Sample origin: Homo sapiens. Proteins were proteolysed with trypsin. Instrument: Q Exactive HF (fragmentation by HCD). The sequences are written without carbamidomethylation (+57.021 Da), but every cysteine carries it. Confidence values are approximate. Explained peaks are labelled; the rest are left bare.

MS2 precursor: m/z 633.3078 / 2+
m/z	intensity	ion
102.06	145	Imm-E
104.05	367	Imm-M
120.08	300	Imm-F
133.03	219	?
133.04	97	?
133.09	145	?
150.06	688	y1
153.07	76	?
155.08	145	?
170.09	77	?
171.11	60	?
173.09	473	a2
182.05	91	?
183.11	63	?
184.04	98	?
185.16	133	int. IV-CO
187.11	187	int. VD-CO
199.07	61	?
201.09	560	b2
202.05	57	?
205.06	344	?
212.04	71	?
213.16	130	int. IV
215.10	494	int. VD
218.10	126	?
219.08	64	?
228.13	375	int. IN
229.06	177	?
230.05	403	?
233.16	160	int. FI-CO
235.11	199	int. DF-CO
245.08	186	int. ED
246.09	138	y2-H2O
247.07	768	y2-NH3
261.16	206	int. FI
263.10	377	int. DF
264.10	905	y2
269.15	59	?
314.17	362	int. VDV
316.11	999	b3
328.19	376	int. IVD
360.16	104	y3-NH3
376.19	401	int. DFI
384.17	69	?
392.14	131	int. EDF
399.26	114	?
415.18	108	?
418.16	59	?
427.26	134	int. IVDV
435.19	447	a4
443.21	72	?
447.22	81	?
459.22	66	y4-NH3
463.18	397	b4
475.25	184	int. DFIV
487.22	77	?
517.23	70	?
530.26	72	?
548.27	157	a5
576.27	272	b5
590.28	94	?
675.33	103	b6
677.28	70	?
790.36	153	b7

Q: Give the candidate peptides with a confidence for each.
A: AEDFIVDVINM (prob. 0.99)

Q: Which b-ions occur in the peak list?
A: b2, b3, b4, b5, b6 and b7.

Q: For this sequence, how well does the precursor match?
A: +0.1 ppm, based on a calculated m/z of 633.3077.

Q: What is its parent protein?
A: Deoxynucleoside triphosphate triphosphohydrolase SAMHD1 (SAMHD1, Q9Y3Z3), residues 495 to 505.